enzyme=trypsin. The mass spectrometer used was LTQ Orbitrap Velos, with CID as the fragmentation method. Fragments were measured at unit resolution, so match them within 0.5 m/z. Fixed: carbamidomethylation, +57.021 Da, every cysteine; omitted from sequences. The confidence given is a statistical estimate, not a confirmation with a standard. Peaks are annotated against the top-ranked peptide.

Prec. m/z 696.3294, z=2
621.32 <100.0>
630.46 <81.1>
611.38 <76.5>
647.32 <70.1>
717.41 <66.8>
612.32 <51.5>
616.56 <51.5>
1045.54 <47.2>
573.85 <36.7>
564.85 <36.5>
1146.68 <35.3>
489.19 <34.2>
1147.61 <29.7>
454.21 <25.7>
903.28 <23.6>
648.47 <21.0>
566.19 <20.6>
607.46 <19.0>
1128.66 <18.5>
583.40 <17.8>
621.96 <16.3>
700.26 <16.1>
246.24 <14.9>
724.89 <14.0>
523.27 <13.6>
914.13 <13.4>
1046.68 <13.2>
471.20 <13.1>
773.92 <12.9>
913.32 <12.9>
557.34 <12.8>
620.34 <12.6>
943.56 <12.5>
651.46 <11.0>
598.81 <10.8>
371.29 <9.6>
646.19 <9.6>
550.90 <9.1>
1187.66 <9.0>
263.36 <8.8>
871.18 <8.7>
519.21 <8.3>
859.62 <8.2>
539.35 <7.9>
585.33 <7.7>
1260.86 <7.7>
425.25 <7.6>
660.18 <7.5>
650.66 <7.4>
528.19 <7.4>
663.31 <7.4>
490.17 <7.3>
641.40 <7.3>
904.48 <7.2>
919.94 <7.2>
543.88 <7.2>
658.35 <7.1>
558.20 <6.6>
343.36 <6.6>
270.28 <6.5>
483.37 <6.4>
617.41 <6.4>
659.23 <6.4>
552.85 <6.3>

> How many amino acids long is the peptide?
Its length is 12 residues.

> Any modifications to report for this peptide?
Yes. Modification entry: oxidation on M3.

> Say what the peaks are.
y2: 246.24
b3-H2O: 343.36
b5-H2O: 471.20
b5: 489.19
b5 M+1: 490.17
b9++: 523.27
b10++: 573.85
y5: 620.34
b11++: 630.46
b6-NH3: 658.35
y6: 717.41
b8: 859.62
y7: 903.28
b9: 1045.54
b9 M+1: 1046.68
b10-H2O: 1128.66
b10: 1146.68
b10 M+1: 1147.61

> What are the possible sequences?
- RGM[+15.9949]GAWPSWTLN [very strong, 99%]

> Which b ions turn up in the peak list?
b5, b8, b9, b10 and b11.